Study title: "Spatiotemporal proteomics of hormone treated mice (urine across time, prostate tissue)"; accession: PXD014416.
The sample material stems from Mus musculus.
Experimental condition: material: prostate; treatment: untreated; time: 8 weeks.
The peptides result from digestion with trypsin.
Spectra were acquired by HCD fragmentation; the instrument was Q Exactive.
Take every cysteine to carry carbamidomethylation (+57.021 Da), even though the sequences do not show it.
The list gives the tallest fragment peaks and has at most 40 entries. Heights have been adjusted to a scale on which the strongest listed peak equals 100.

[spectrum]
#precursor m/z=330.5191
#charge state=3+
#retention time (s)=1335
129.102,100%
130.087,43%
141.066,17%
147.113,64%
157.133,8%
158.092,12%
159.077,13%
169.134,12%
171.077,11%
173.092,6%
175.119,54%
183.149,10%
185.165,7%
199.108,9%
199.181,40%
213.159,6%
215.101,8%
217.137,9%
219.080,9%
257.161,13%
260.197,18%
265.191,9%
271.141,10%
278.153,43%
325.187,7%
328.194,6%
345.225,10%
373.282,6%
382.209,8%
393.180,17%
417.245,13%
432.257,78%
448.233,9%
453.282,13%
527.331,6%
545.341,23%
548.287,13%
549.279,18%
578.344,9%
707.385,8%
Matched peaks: 129.102 -> y1-H2O, 130.087 -> y1-NH3, 147.113 -> y1, 271.141 -> int(VNG), 278.153 -> y2, 393.180 -> y3, 549.279 -> y5
Match: VKVNGVDMK
Assignment confidence: 0.99
Mods: none
Chemical formula: C42H76N12O13S
Calculated mass: 988.5376 Da
Matched intensity: 38%
Protein: Mucin-2 (Fcgbpl1, E9PVG8)
Neutral mass: 988.535 Da